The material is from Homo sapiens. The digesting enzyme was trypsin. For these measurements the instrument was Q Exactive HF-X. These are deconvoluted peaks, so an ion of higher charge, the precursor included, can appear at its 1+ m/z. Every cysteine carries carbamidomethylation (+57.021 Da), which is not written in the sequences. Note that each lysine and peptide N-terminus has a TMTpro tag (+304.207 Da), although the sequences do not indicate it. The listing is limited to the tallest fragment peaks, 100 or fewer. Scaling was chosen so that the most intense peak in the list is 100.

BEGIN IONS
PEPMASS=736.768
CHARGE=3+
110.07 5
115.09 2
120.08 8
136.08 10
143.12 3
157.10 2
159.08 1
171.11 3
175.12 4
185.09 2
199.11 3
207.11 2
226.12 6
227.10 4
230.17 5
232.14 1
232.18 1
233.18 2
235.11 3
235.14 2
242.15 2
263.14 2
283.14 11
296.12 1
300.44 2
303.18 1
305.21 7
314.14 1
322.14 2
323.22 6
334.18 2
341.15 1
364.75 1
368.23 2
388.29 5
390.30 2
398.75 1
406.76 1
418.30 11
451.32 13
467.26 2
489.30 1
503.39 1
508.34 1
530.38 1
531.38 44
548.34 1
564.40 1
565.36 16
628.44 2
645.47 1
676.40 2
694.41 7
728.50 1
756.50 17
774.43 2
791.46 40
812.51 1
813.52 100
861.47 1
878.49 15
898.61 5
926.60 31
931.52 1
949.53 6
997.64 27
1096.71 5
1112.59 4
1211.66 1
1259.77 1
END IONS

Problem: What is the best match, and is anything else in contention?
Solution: {"LLPQGLAVYASPENK": 0.99}

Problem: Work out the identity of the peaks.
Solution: Y immonium = 136.08, int(GL-CO) = 143.12, int(SP-CO) = 157.10, int(AS) = 159.08, int(GL) = 171.11, int(SP) = 185.09, int(PE-CO) = 199.11, int(YA-CO) = 207.11, int(PQ) = 226.12, int(PE) = 227.10, int(YA) = 235.11, int(VY-CO) = 235.14, int(GLA) = 242.15, int(VY) = 263.14, int(PQG) = 283.14, int(SPE-H2O) = 296.12, cleaved tag = 305.21, int(SPE) = 314.14, int(YAS) = 322.14, int(AVY) = 334.18, int(PEN) = 341.15, a1 = 390.30, b1 = 418.30, y1 = 451.32, int(PQGLA) = 467.26, a2 = 503.39, b2 = 531.38, y2-NH3 = 548.34, y2 = 565.36, b3 = 628.44, y3-H2O = 676.40, y3 = 694.41, a4 = 728.50, b4 = 756.50, y4-NH3 = 774.43, y4 = 791.46, b5 = 813.52, y5-NH3 = 861.47, y5 = 878.49, a6 = 898.61, b6 = 926.60, y6-H2O = 931.52, y6 = 949.53, b7 = 997.64, b8 = 1096.71, y7 = 1112.59, y8 = 1211.66, b9 = 1259.77

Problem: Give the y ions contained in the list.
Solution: y1, y2, y3, y4, y5, y6, y7 and y8.

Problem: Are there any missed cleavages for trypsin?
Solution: No missed cleavages.